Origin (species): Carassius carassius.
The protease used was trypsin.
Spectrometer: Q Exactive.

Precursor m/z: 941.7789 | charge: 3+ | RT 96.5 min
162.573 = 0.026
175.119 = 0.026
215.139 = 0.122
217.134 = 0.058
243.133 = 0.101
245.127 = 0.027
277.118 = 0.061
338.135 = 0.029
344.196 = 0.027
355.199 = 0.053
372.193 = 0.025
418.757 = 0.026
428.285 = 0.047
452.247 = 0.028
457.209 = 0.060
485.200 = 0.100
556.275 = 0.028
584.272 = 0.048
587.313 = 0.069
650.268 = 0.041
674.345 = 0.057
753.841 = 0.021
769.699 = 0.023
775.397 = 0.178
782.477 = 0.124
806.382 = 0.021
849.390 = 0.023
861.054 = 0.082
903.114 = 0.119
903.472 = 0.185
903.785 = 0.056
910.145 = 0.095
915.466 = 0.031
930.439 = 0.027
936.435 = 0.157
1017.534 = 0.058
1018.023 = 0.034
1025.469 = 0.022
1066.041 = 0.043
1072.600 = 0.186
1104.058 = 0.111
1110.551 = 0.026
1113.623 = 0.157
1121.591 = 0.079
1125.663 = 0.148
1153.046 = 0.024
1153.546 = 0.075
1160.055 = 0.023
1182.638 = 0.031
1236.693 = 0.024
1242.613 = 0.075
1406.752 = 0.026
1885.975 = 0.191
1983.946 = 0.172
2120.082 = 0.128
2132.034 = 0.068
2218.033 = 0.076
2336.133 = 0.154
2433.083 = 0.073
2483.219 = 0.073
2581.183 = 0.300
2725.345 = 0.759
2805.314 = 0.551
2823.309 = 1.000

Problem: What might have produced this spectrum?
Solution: ELFESSFGFQKQDS[Phospho]PIKTSPVSER (high)

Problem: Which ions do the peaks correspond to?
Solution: 2823.31 is precursor, 2581.18 is y22, 1885.98 is y17-H3PO4, 775.40 is y7, 1983.95 is y17, 1113.62 is y10, 2336.13 is y21-H3PO4, 2120.08 is y19-H3PO4, 215.14 is a2, 1104.06 is y20-H3PO4^2+, 243.13 is b2, 2218.03 is y19, 2483.22 is y22-H3PO4, 587.31 is y5, 674.35 is y6, 1182.64 is y11-H3PO4, 452.25 is y8^2+, 175.12 is y1, 372.19 is b3-H2O, 1153.05 is y20^2+, 753.84 is y13-NH3^2+